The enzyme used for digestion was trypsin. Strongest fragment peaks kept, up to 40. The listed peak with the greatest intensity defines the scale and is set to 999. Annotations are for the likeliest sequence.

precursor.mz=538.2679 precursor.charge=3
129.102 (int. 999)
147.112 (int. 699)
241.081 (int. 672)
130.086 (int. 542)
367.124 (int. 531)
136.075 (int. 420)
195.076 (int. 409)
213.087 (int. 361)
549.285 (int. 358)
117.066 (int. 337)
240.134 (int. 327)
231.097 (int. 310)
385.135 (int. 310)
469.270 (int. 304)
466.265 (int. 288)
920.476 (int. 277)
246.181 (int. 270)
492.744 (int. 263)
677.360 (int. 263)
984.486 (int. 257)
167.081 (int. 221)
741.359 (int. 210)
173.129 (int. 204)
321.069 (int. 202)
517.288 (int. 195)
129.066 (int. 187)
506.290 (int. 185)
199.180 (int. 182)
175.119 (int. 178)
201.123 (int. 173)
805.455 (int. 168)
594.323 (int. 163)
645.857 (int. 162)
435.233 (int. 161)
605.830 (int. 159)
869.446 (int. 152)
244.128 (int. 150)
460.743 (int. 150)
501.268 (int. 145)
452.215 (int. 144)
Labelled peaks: 147.112 -> y1, 246.181 -> y2, 466.265 -> y4, 594.323 -> y5, 741.359 -> y6, 869.446 -> y7, 435.233 -> y7²⁺, 984.486 -> y8, 492.744 -> y8²⁺, 549.285 -> y9²⁺, 605.830 -> y10²⁺, 129.102 -> y1-H2O, 130.086 -> y1-NH3, 677.360 -> y6-CH4SO, 805.455 -> y7-CH4SO, 920.476 -> y8-CH4SO, 460.743 -> y8-CH4SO²⁺, 517.288 -> y9-CH4SO²⁺, 241.081 -> b2-H2O, 385.135 -> b4-H2O, 231.097 -> a2, 173.129 -> internal SL-CO, 201.123 -> internal SL, 244.128 -> internal DK, 136.075 -> Imm-Y
Leading candidate: EEGSLLDKM[Oxidation]QGYVK (0.99)
Chemical formula: C69H113N17O25S; Theoretical neutral mass: 1611.7814 Da; Explained intensity: 67%; Bonds covered: 9 of 13; Precursor neutral mass: 1611.782 Da; Peptide ends: one end was not made by the enzyme; Order not shown by the fragments: E1-S4, G11-Y12